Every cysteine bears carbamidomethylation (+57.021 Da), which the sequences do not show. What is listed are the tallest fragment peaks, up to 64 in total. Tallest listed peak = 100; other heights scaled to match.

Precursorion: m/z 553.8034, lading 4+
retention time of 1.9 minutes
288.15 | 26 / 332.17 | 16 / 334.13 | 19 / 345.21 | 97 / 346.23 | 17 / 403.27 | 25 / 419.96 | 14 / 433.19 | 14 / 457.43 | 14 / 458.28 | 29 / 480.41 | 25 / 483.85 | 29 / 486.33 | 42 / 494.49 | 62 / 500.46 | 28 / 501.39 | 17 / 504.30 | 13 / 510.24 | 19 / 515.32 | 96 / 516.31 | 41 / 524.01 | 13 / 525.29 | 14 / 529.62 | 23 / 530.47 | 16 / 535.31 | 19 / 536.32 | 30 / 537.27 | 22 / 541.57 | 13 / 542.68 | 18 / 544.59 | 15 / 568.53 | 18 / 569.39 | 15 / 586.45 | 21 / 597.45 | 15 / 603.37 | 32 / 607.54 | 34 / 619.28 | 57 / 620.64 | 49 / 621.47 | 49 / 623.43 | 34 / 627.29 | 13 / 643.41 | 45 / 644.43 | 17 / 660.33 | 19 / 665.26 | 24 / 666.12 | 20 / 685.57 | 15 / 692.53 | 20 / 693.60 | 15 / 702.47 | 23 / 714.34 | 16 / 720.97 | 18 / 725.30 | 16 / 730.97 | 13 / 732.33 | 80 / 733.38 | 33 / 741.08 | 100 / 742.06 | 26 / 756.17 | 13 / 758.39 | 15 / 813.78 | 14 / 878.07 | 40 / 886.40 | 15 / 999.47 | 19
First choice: SFVVADIPGLIEGAAEGAGLGIR
Certainty: 0.99
Mods: none
Cleavages seen: 17 of 22
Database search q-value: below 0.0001
Observed mass: 2211.184 Da
Order taken from the database: S1-V3, I11-E12, G13-A14, I22-R23
Assigned peaks: y2 288.15, b3 334.13, y3 345.21, b4 433.19, y4 458.28, y11^2+ 486.33, b5 504.30, y5 515.32, y5 isotope 516.31, y6 586.45, y13^2+ 607.54, b6 619.28, b12^2+ 621.47, y7 643.41, y7 isotope 644.43, b14^2+ 685.57, y15^2+ 692.53, b7-H2O 714.34, b15^2+ 720.97, b7 732.33, b7 isotope 733.38, y16^2+ 741.08, b19^2+ 878.07, b9 886.40, b10 999.47

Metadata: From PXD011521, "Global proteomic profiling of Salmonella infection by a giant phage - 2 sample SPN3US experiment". Digestion: trypsin. MS used: LTQ Orbitrap Velos. Expect fragment mass errors of up to 0.5 m/z.